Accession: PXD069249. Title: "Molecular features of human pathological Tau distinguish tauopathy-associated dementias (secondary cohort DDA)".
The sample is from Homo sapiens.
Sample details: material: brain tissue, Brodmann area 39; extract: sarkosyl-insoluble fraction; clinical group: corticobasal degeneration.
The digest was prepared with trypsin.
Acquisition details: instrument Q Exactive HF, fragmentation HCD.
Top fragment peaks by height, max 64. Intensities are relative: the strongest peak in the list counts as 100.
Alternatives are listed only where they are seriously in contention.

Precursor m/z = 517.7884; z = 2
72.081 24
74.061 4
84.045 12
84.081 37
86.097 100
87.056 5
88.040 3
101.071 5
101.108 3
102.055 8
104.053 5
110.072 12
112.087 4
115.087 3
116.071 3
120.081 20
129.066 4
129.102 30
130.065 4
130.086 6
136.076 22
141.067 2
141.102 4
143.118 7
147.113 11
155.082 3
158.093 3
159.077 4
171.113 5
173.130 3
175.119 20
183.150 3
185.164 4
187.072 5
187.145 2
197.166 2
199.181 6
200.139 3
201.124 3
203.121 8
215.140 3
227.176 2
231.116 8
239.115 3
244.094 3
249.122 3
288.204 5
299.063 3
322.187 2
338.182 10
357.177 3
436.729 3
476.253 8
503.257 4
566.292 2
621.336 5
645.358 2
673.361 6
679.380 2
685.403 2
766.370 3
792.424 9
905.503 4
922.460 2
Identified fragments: 175.119: y1 +R, 338.182: y2 +Y, 357.177: b3 +ELN, 158.093: y1-NH3, 566.292: b5-H2O, 679.380: b6-H2O, 102.055: a1, 215.140: a2, 72.081: immonium V, 84.045: immonium E-H2O, 86.097: immonium L/I, 87.056: immonium N, 101.071: immonium Q, 112.087: immonium R-NH3, 136.076: immonium Y
Sequence: ELNQVLYR [0.80]
Measured neutral mass: 1033.562 Da